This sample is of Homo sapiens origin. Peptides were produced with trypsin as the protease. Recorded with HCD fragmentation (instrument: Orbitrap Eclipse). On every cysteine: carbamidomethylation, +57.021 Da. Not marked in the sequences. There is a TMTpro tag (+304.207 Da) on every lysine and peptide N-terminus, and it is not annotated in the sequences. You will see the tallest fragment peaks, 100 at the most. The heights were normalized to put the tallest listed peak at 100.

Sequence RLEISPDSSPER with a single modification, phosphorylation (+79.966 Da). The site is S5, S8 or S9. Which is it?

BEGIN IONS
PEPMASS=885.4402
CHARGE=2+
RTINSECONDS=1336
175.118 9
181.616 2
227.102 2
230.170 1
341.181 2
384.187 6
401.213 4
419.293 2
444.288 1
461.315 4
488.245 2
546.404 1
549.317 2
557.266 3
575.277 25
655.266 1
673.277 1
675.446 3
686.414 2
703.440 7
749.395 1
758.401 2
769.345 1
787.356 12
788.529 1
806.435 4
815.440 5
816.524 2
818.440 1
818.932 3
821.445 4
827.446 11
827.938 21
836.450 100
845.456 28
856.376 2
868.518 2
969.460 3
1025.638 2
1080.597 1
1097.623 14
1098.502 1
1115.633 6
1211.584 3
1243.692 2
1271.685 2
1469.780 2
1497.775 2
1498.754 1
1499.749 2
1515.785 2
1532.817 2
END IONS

Ion evidence (y5 at 575.277 and y7 at 787.356) fits S5, not S8. Modification at S5 explains y4 at 488.245, y5 at 575.277 and y7 at 787.356; modification at S9 does not. The modification is placed on S5, which gives RLEIS(+79.97)PDSSPER.

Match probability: 99%
Annotated peaks: 175.118 y1, 227.102 internal-PE, 384.187 y3-NH3, 401.213 y3, 461.315 b1, 488.245 y4, 546.404 a2, 549.317 b7-H3PO4++, 557.266 y5-H2O, 575.277 y5, 673.277 y6-NH3, 675.446 a3, 686.414 b3-NH3, 703.440 b3, 749.395 b11-H3PO4++, 769.345 y7-H2O, 787.356 y7, 788.529 a4, 816.524 b4, 836.450 prec-H3PO4++, 856.376 y8-H3PO4, 969.460 y9-H3PO4, 1097.623 b7-H3PO4, 1098.502 y10-H3PO4, 1211.584 y11-H3PO4, 1271.685 b9-H3PO4, 1497.775 b11-H3PO4